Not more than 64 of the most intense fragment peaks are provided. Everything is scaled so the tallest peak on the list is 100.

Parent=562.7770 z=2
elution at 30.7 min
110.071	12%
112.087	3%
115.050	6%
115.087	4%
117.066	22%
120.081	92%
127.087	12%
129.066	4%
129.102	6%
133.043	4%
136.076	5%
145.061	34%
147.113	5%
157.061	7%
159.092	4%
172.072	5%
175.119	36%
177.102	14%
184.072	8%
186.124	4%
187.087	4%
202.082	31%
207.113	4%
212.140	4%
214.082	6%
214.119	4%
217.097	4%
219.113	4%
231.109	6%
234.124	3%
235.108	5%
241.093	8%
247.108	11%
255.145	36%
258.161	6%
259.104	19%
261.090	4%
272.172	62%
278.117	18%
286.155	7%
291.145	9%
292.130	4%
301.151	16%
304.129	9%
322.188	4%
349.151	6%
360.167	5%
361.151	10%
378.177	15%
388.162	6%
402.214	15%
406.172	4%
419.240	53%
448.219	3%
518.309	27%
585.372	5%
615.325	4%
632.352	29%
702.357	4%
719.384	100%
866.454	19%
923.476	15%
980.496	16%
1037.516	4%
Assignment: SGGGFSNVFPR
Confidence in the match: 99%
Formula: C50H73N15O15
Precursor error: -1.4 ppm
Protein match: Tripeptidyl-peptidase 1 (TPP1, O14773)
Protein positions: 408-418
Protein's organism: Homo sapiens
Precursor neutral mass: 1123.539 Da
Identified fragments:
- 719.384: y6
- 120.081: F immonium
- 272.172: y2
- 419.240: y3
- 175.119: y1
- 255.145: y2-NH3
- 145.061: b2
- 202.082: b3
- 632.352: y5
- 518.309: y4
- 117.066: a2
- 866.454: y7
- 259.104: b4
- 301.151: internal SNV
- 980.496: y9
- 402.214: y3-NH3
- 923.476: y8
- 378.177: a5
- 184.072: b3-H2O
- 241.093: b4-H2O
- 231.109: a4
- 115.050: internal GG
- 388.162: b5-H2O
- 349.151: internal FSN
- 235.108: internal FS
- 172.072: internal GGG
- 1037.516: y10
- 186.124: internal NV-CO
- 406.172: b5
- 615.325: y5-NH3
- 214.119: internal NV
- 702.357: y6-NH3
- 292.130: internal GFS
- 217.097: internal FS-H2O
- 207.113: internal FS-CO
- 448.219: internal FSNV
- 112.087: R-NH3 immonium

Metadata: Sample origin: Homo sapiens. Spectra were acquired by HCD fragmentation.